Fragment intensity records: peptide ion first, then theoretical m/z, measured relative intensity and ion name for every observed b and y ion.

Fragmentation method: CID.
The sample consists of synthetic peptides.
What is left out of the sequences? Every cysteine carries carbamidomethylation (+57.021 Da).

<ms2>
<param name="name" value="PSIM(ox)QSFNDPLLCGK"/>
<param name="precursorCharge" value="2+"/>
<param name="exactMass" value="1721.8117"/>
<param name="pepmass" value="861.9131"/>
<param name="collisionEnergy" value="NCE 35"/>
<mzs>298.176 364.165 445.212 458.731 477.249 532.266 573.270 590.333 660.302 687.386 713.329 769.871 802.413 807.371 813.387 916.456 921.413 1036.440 1063.524 1133.493 1150.556 1246.577 1278.615 1359.661 1425.650 1519.692 1538.734 1576.713 1625.766</mzs>
<intensities>1.4 20.5 5.7 0.4 12.5 0.7 7.7 2.4 5.3 100.0 8.8 10.0 15.2 5.2 3.2 16.8 5.9 68.5 18.3 0.5 29.1 7.3 14.3 11.9 8.1 9.5 1.2 5.1 1.0</intensities>
<label>"b3" "y3" "b4" "y8^2" "y4" "y9^2" "b5" "y5" "b6" "y6" "y12^2" "y13^2" "y7" "b7" "y14^2" "y8" "b8" "b9" "y9" "b10" "y10" "b11" "y11" "b12" "y12" "b13" "y13" "b14" "y14"</label>
</ms2>

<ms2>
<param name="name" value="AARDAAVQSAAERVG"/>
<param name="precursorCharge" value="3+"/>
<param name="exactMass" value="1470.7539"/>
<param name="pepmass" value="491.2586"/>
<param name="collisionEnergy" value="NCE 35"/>
<mzs>143.081 166.108 175.108 243.127 266.148 278.646 299.183 301.666 328.180 331.209 345.182 392.209 409.212 435.725 458.746 460.251 471.244 485.247 494.265 506.762 529.783 531.289 556.284 571.283 587.297 602.326 649.334 655.352 665.347 689.358 698.868 783.411 817.416 870.443 941.480</mzs>
<intensities>0.3 0.2 2.7 1.0 1.1 2.1 1.8 3.6 13.0 9.4 14.2 43.3 19.7 34.0 7.3 50.9 82.4 19.0 0.1 16.2 1.1 100.0 13.7 8.1 1.1 30.9 69.3 23.5 0.9 41.6 13.0 9.9 4.2 1.8 0.2</intensities>
<label>"b2" "y3^2" "y2" "b5^2" "y5^2" "b6^2" "b3" "y6^2" "b7^2" "y3" "y7^2" "b8^2" "y8^2" "b9^2" "y9^2" "y4" "b10^2" "b5" "y10^2" "b11^2" "y11^2" "y5" "b6" "b12^2" "y12^2" "y6" "b13^2" "b7" "y13^2" "y7" "b14^2" "b8" "y8" "b9" "b10"</label>
</ms2>

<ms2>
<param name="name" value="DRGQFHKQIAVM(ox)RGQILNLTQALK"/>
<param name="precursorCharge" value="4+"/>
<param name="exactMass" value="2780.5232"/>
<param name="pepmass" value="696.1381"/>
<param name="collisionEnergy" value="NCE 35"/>
<mzs>229.111 230.150 247.786 260.197 272.135 329.157 331.234 333.170 337.216 371.175 394.237 427.567 435.222 452.277 457.215 459.293 499.252 501.289 507.321 528.612 534.312 547.619 555.794 557.991 560.340 571.351 590.306 591.312 599.861 604.284 638.372 640.847 665.695 673.424 703.709 714.364 741.343 741.404 751.430 775.087 787.467 792.415 800.964 817.773 820.926 836.482 837.472 841.452 869.438 884.955 889.506 893.024 900.551 941.497 957.054 997.496 998.039 1013.635 1021.101 1055.060 1089.631 1110.580 1111.602 1141.694 1181.617 1198.715 1227.194 1255.705 1261.674 1280.686 1333.755 1354.817 1640.844 1671.957 1768.902</mzs>
<intensities>0.6 1.2 0.6 3.9 2.2 1.8 3.6 2.4 0.7 8.3 1.5 2.4 51.6 1.2 6.0 3.7 48.6 2.8 4.2 7.2 6.6 9.9 31.4 2.5 8.5 5.0 3.9 12.2 4.2 16.9 8.4 7.9 18.6 20.3 10.0 7.6 68.2 68.2 3.9 19.6 14.4 15.4 13.5 29.9 12.3 65.4 23.1 55.0 13.2 11.0 14.0 72.8 11.1 10.4 100.0 5.6 5.6 2.9 4.7 3.3 1.4 1.3 4.4 0.7 0.7 2.7 1.4 0.3 2.8 0.1 0.2 0.6 0.2 0.3 0.2</intensities>
<label>"b4^2" "y4^2" "b6^3" "y2" "b2" "b3" "y3" "b8^3" "y6^2" "b6^2" "y7^2" "b11^3" "b7^2" "y12^3" "b4" "y4" "b8^2" "y13^3" "y9^2" "b13^3" "y14^3" "b14^3" "b9^2" "y15^3" "y5" "y10^2" "b15^3" "b10^2" "y11^2" "b5" "y17^3" "b11^2" "b17^3" "y6" "b18^3" "b12^2" "b6" "b19^3" "y13^2" "b20^3" "y7" "b13^2" "y14^2" "b21^3" "b14^2" "y15^2" "y22^3" "b22^3" "b7" "b15^2" "y23^3" "y16^2" "y8" "b16^2" "y17^2" "b8" "b17^2" "y9" "y18^2" "b18^2" "y19^2" "b9" "b19^2" "y10" "b10" "y11" "y21^2" "y22^2" "b22^2" "b11" "y23^2" "y12" "b14" "y15" "b15"</label>
</ms2>

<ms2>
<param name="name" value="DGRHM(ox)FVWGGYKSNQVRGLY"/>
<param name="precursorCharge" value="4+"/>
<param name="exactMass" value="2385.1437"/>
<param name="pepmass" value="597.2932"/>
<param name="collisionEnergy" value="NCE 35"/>
<mzs>173.056 182.081 205.089 233.611 254.111 287.134 295.165 304.182 307.129 329.157 349.161 352.187 355.533 368.168 368.211 380.663 387.175 409.888 425.233 430.198 441.529 466.216 468.749 484.228 508.288 509.928 513.238 532.796 551.253 551.748 580.259 607.356 613.251 614.328 642.838 671.349 678.995 686.672 725.838 735.415 735.697 738.706 757.713 760.320 764.389 769.354 813.923 826.375 849.458 859.388 887.457 890.405 936.490 960.975 1029.504 1045.467 1046.500 1064.585 1102.489 1159.510 1227.648 1284.670 1322.573 1341.691</mzs>
<intensities>0.2 5.5 0.2 0.9 0.5 0.5 3.7 0.3 3.9 3.2 2.7 0.7 0.7 0.7 0.7 18.1 1.0 0.8 0.9 17.8 1.2 7.7 2.1 2.9 5.1 27.4 2.6 3.3 2.8 7.3 10.8 3.4 2.9 2.8 9.4 48.6 3.8 3.3 4.2 10.2 10.2 3.4 2.4 4.1 100.0 1.4 7.6 1.1 1.5 5.4 4.0 0.6 3.8 0.6 0.3 0.3 0.4 0.8 0.1 0.1 0.1 0.1 0.1 0.1</intensities>
<label>"b2" "y1" "b5^3" "b4^2" "b6^3" "b7^3" "y2" "y5^2" "b5^2" "b3" "b8^3" "y3" "y9^3" "b9^3" "y6^2" "b6^2" "b10^3" "y10^3" "y7^2" "b7^2" "b11^3" "b4" "y8^2" "b12^3" "y4" "y13^3" "b13^3" "y9^2" "b14^3" "b9^2" "b10^2" "y5" "b5" "y10^2" "y11^2" "y12^2" "b17^3" "y17^3" "b12^2" "y6" "b19^3" "y18^3" "y19^3" "b6" "y13^2" "b13^2" "y14^2" "b14^2" "y7" "b7" "y15^2" "b15^2" "y8" "y16^2" "y17^2" "b8" "b18^2" "y9" "b9" "b10" "y10" "y11" "b11" "y12"</label>
</ms2>

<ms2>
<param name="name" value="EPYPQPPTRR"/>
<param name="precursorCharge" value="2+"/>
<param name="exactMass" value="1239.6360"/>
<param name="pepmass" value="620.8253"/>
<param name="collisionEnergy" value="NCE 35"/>
<mzs>175.119 227.103 313.690 331.220 390.166 426.246 432.268 487.219 507.778 529.320 533.769 556.304 615.277 626.373 712.330 754.432 809.383 851.485 910.430 1014.548 1066.532 1111.601</mzs>
<intensities>0.4 0.4 1.2 0.4 0.5 9.1 0.2 0.5 7.4 0.5 0.6 100.0 0.1 1.9 0.3 0.3 0.3 1.6 0.1 0.2 3.0 0.3</intensities>
<label>"y1" "b2" "y5^2" "y2" "b3" "y7^2" "y3" "b4" "y8^2" "y4" "b9^2" "y9^2" "b5" "y5" "b6" "y6" "b7" "y7" "b8" "y8" "b9" "y9"</label>
</ms2>

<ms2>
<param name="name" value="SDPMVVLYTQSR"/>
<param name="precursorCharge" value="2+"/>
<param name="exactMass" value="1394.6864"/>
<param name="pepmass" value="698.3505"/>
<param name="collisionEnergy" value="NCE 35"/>
<mzs>203.066 262.151 300.119 384.206 390.210 431.159 483.274 491.257 530.228 597.321 629.296 654.321 742.380 767.405 866.473 905.444 965.541 1006.491 1096.582 1134.550 1193.635 1221.582 1308.662</mzs>
<intensities>0.3 9.0 1.3 0.1 16.3 7.0 0.4 41.3 51.2 100.0 39.1 65.0 51.0 53.2 76.5 39.4 12.8 17.1 1.9 12.2 2.2 4.9 0.1</intensities>
<label>"b2" "y2" "b3" "y6^2" "y3" "b4" "y8^2" "y4" "b5" "y10^2" "b6" "y5" "b7" "y6" "y7" "b8" "y8" "b9" "y9" "b10" "y10" "b11" "y11"</label>
</ms2>

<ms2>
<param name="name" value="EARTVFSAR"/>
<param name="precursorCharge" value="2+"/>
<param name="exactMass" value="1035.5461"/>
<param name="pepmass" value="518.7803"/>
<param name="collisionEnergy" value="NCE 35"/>
<mzs>175.119 201.087 246.156 279.156 290.166 333.188 340.690 357.188 396.206 418.741 431.725 454.259 458.236 480.257 557.304 579.325 680.373 704.373 791.405 836.474 862.442 907.511</mzs>
<intensities>6.7 0.8 1.4 0.4 0.1 5.4 1.1 3.3 0.3 2.0 0.3 100.0 1.6 14.1 1.4 6.5 10.9 5.0 3.6 0.2 11.1 0.8</intensities>
<label>"y1" "b2" "y2" "b5^2" "y5^2" "y3" "y6^2" "b3" "b7^2" "y7^2" "b8^2" "y8^2" "b4" "y4" "b5" "y5" "y6" "b6" "b7" "y7" "b8" "y8"</label>
</ms2>

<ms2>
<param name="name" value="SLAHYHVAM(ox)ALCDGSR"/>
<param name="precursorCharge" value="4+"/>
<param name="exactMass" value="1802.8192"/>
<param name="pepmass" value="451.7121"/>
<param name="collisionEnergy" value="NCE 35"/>
<mzs>160.090 175.119 201.123 205.113 217.603 237.119 262.151 270.142 272.160 293.821 297.619 319.172 354.161 355.174 389.679 404.206 404.709 409.219 434.199 440.227 457.550 463.197 465.876 495.892 513.745 535.242 548.250 549.263 572.936 594.230 605.805 685.821 698.311 707.314 709.342 743.334 778.351 802.359 808.410 815.361 858.901 1097.520</mzs>
<intensities>0.3 2.4 5.4 0.3 1.9 0.7 1.8 0.5 1.0 3.9 13.0 9.4 1.6 1.9 3.1 44.0 44.0 5.2 45.0 11.2 3.1 0.1 1.2 6.8 5.3 5.6 2.8 100.0 4.8 43.0 34.2 2.5 0.7 0.8 0.5 0.4 0.2 0.6 0.2 0.2 0.1 0.1</intensities>
<label>"y3^2" "y1" "b2" "b4^2" "y4^2" "b6^3" "y2" "b7^3" "b3" "b8^3" "y5^2" "y3" "y6^2" "b6^2" "y7^2" "b11^3" "b7^2" "b4" "y4" "b8^2" "b12^3" "y8^2" "y12^3" "b13^3" "b9^2" "y14^3" "y10^2" "b10^2" "y15^3" "y5" "b11^2" "b12^2" "y12^2" "y6" "b6" "b13^2" "y7" "y14^2" "b7" "b15^2" "y15^2" "b10"</label>
</ms2>

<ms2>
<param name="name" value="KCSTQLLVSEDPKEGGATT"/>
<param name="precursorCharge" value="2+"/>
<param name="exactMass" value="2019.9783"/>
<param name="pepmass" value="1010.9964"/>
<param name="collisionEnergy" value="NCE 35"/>
<mzs>289.133 349.172 376.165 406.193 438.209 477.213 509.273 535.236 605.271 631.308 652.322 663.331 708.864 718.355 760.384 808.403 823.418 831.439 836.914 865.425 875.411 900.943 930.508 951.467 1017.540 1091.485 1146.582 1190.554 1261.609 1303.638 1358.662 1416.722 1486.757 1544.780 1615.800 1645.828 1672.821 1732.860 1892.891</mzs>
<intensities>0.1 0.1 0.3 0.3 0.1 0.6 0.3 1.0 1.3 0.2 0.3 0.9 0.2 4.8 100.0 3.3 0.1 9.3 1.5 0.9 4.4 2.0 30.2 5.8 1.1 22.3 6.7 8.7 85.2 5.8 0.5 2.7 1.5 0.5 0.7 0.7 0.1 1.4 0.7</intensities>
<label>"b2" "y4" "b3" "y5" "y9^2" "b4" "b9^2" "y6" "b5" "b11^2" "y13^2" "y7" "y14^2" "b6" "y8" "b14^2" "y16^2" "b7" "b15^2" "b16^2" "y9" "b17^2" "b8" "b18^2" "b9" "y11" "b10" "y12" "b11" "y13" "b12" "y14" "b13" "y15" "b14" "y16" "b15" "y17" "y18"</label>
</ms2>

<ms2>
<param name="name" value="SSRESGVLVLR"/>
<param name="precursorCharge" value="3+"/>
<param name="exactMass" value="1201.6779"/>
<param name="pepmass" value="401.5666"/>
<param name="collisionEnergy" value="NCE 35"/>
<mzs>144.605 175.071 175.119 194.139 230.611 250.681 274.127 288.203 300.216 302.638 331.172 352.172 372.242 387.271 408.714 458.248 460.215 500.355 514.790 514.814 547.247 599.424 604.269 656.445 703.337 816.421 915.489</mzs>
<intensities>0.2 5.7 5.7 6.9 0.6 75.0 2.7 59.2 10.1 5.7 5.4 57.2 1.8 100.0 12.0 26.6 4.1 98.4 5.7 5.7 5.7 4.2 11.8 1.2 56.3 8.9 0.4</intensities>
<label>"y2^2" "b2" "y1" "y3^2" "b4^2" "y4^2" "b5^2" "y2" "y5^2" "b6^2" "b3" "b7^2" "y7^2" "y3" "b8^2" "b9^2" "b4" "y4" "b10^2" "y9^2" "b5" "y5" "b6" "y6" "b7" "b8" "b9"</label>
</ms2>

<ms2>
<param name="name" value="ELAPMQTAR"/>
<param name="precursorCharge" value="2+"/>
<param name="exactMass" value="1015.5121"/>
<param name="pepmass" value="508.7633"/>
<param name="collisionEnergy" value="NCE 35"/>
<mzs>175.119 238.135 243.134 246.156 314.171 347.204 352.181 387.700 411.224 444.242 475.262 542.264 606.303 670.323 703.356 771.371 774.393 842.408 887.477</mzs>
<intensities>17.5 0.4 16.7 9.9 13.1 19.7 100.0 35.3 10.6 26.7 12.9 8.1 4.6 3.5 43.5 6.5 21.0 9.0 13.9</intensities>
<label>"y1" "y4^2" "b2" "y2" "b3" "y3" "y6^2" "y7^2" "b4" "y8^2" "y4" "b5" "y5" "b6" "y6" "b7" "y7" "b8" "y8"</label>
</ms2>